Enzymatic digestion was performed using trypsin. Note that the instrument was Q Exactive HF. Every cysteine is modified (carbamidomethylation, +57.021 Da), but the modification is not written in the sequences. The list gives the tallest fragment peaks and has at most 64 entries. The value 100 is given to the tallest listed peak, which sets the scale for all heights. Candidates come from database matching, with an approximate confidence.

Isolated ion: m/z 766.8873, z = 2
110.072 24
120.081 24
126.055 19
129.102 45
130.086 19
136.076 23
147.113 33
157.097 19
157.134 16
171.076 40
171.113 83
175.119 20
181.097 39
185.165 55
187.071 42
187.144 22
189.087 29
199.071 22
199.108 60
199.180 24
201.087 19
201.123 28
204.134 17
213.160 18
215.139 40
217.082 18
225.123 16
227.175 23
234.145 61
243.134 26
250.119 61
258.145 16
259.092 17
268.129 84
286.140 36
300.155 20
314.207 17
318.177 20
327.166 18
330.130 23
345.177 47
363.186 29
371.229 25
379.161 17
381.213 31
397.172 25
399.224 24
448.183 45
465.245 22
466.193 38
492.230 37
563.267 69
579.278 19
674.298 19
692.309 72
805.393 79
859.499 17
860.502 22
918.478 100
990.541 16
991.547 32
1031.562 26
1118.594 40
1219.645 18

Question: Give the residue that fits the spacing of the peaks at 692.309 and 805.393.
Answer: The gap equals 113.084 and corresponds to leucine or isoleucine (L/I), which has a residue mass of 113.084.

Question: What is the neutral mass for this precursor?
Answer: 1531.760 Da, where the mass equals 2 times (m/z − 1.00728).

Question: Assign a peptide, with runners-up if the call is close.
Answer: {"ESPTSILIEAEESK": 0.99}

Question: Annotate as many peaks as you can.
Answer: y1-H2O (129.102), y1-NH3 (130.086), y1 (147.113), a2 (189.087), b2-H2O (199.071), b2 (217.082), y2 (234.145), a3 (286.140), internal SIL (314.207), internal EAE (330.130), y3-H2O (345.177), y3 (363.186), b4-H2O (397.172), internal PTSI (399.224), y4 (492.230), y5 (563.267), y6-H2O (674.298), y6 (692.309), y7 (805.393), y8 (918.478), y9 (1031.562), y10 (1118.594), y11 (1219.645)

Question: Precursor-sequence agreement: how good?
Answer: Computed m/z 766.8881, giving -1.1 ppm error.

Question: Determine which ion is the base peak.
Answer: Assignment for m/z 918.478: y8, i.e. the last 8 residues (LIEAEESK), charge 1+.

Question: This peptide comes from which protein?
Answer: Phosphatase (CNH36_04850, A0AAU8WNA1), residues 145 to 158 (not unique: other genes encoding it, 3).

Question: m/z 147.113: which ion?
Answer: The signal at m/z 147.113 is annotated y1: the last residue (K), charge 1+.